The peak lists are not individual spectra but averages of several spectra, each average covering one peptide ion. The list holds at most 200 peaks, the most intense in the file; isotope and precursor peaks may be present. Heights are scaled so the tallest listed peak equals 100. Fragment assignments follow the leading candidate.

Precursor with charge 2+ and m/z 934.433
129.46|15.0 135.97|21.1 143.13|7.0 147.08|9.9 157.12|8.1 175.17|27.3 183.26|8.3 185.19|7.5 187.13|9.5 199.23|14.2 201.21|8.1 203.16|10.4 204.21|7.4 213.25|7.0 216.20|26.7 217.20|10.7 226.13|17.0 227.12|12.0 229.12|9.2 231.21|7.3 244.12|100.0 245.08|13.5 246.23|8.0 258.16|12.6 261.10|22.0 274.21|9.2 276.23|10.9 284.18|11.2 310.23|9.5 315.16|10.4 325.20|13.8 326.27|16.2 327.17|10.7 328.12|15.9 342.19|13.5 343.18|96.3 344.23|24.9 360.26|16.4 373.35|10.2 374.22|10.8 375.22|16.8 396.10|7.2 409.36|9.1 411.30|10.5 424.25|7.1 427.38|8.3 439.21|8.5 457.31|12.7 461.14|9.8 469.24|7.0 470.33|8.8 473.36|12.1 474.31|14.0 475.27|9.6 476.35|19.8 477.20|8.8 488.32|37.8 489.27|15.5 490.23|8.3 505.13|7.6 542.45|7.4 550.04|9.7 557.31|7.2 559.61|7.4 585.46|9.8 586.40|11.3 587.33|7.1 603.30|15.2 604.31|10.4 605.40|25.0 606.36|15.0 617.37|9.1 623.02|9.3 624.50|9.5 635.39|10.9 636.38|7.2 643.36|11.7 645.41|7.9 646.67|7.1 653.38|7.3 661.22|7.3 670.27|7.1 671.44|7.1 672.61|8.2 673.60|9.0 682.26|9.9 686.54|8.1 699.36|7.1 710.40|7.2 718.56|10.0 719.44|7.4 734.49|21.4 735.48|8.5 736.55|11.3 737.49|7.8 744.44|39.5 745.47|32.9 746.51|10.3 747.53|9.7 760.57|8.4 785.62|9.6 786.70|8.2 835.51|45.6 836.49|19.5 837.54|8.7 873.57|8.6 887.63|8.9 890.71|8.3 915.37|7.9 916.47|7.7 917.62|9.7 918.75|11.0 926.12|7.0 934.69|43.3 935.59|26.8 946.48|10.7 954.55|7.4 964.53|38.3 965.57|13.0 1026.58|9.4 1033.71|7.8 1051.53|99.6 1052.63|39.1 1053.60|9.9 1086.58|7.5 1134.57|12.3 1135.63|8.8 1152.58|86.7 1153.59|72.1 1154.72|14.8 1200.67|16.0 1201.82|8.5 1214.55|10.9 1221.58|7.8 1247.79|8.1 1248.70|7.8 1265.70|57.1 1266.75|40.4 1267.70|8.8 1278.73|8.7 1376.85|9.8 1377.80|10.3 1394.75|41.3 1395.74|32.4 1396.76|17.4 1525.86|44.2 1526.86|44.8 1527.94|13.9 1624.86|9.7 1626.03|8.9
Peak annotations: 175.17 y1; 274.21 y2; 375.22 y3; 476.35 y4; 605.40 y5; 734.49 y6; 835.51 y7; 964.53 y8; 1051.53 y9; 1152.58 y10; 1265.70 y11; 1394.75 y12; 1525.86 y13; 1624.86 y14; 244.12 b2; 343.18 b3; 474.31 b4; 603.30 b5; 1134.57 b10; 946.48 y8-H2O; 226.13 b2-H2O; 325.20 b3-H2O; 326.27 b3-NH3; 457.31 b4-NH3; 699.36 b6-NH3; 216.20 a2; 315.16 a3; 735.48 y6 M+1; 836.49 y7 M+1; 965.57 y8 M+1; 1052.63 y9 M+1; 1135.63 b10 M+1; 1153.59 y10 M+1; 1266.75 y11 M+1; 1395.74 y12 M+1; 1526.86 y13 M+1; 1626.03 y14 M+1
Plausible peptides:
1) NEVMELTSETEETTVR - 0.99
Modified residues: none
Chemical formula: C75H126N20O33S
Monoisotopic mass: 1866.8517 Da
Intensity explained: 48%
Backbone bonds with an ion: 14 of 15
Residues the ladder does not order: N1-E2

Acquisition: This sample is of Zea mays origin. Fragmentation was carried out by HCD. Fragment tolerance: 0.5 m/z.